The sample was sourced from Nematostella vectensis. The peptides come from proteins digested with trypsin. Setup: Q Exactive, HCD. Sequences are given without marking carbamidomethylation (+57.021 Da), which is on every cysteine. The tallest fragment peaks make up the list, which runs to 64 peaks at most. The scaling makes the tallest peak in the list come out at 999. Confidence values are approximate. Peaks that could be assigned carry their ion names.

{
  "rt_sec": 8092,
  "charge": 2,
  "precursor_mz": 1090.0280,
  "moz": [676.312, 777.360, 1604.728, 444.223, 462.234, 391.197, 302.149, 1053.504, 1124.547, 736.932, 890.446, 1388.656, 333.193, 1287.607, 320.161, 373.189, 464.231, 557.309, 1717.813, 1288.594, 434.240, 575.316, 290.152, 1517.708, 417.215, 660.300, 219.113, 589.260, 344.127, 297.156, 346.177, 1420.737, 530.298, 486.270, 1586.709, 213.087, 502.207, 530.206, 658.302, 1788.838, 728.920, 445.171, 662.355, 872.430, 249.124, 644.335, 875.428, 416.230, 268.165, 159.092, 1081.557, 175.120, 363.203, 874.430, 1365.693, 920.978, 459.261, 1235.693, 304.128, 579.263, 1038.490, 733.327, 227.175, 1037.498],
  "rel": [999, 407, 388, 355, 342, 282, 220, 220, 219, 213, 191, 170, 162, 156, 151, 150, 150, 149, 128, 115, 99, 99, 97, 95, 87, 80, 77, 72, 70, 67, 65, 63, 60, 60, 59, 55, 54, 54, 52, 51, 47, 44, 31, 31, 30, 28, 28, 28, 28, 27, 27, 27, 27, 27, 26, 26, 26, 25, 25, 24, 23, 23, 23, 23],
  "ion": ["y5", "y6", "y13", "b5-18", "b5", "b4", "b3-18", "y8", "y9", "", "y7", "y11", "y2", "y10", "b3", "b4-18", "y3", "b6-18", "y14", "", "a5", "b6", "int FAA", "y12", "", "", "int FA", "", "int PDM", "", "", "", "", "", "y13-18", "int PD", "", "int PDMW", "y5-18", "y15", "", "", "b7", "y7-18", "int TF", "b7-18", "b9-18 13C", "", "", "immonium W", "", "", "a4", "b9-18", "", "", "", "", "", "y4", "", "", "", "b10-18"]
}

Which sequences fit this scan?
ATFAAISETYAYLTPDMWK
Est. probability: 98%

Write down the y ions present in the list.
y2, y3, y4, y5, y6, y7, y8, y9, y10, y11, y12, y13, y14 and y15.